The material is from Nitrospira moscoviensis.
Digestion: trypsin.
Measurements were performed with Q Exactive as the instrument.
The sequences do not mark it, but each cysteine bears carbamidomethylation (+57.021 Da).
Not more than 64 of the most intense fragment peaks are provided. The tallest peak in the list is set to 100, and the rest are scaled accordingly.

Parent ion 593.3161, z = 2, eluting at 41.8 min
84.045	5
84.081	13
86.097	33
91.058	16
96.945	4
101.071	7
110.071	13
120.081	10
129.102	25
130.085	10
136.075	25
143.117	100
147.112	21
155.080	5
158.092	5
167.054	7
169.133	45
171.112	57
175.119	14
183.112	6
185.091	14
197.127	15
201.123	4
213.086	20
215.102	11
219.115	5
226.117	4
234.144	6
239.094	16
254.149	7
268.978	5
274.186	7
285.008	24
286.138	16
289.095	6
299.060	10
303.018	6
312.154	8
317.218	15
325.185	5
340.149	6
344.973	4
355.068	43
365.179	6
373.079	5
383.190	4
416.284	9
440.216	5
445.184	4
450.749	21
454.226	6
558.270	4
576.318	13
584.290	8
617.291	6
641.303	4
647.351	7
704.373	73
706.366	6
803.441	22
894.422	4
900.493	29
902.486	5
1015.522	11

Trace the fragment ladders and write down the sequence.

The precursor, m/z 593.3161 with charge state 2+, has neutral mass 1184.618 Da.

y-ion ladder, read starting at the C-terminus, from H2O plus a proton (19.018):
y1 147.112: +128.094 = K
y3 317.218: +170.106 = a gap consistent with A + V, or G + L/I
y4 416.284: +99.066 = V
y5 576.318: +160.034 = C(+57.02)
y6 647.351: +71.033 = A
y7 704.373: +57.022 = G
y8 803.441: +99.068 = V
y9 900.493: +97.052 = P
y10 1015.522: +115.029 = D
MH+ - last y ion: 170.10 = a gap consistent with A + V, or G + L/I

For the b series, read from the N-terminus and start from a proton (1.007):
b2 171.112: +170.105 = a gap consistent with A + V, or G + L/I
b3 286.138: +115.026 = D
b4 383.190: +97.052 = P

Together the steps give [gap 170.105]DPVGACV[gap 170.106]K, with each open stretch written as its mass.

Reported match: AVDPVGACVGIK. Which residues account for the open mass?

Gap 170.105 -> AV (170.106)
Gap 170.106 -> GI (170.106)
The whole peptide comes to 1184.622 Da, against 1184.618 measured.

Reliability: 99%
Annotated peaks: imm(K-NH3) 84.081; imm(L/I) 86.097; y1-H2O 129.102; y1-NH3 130.085; a2 143.117; y1 147.112; int PV-CO 169.133; b2 171.112; int DP-CO 185.091; int PV 197.127; int DP 213.086; int VD 215.102; int PVG 254.149; b3 286.138; int GAC 289.095; int VDP 312.154; y3 317.218; int PVGA 325.185; b4-H2O 365.179; b4 383.190; y4 416.284; y9^2 450.749; y5 576.318; y6 647.351; y7 704.373; y8 803.441; y9 900.493; y10 1015.522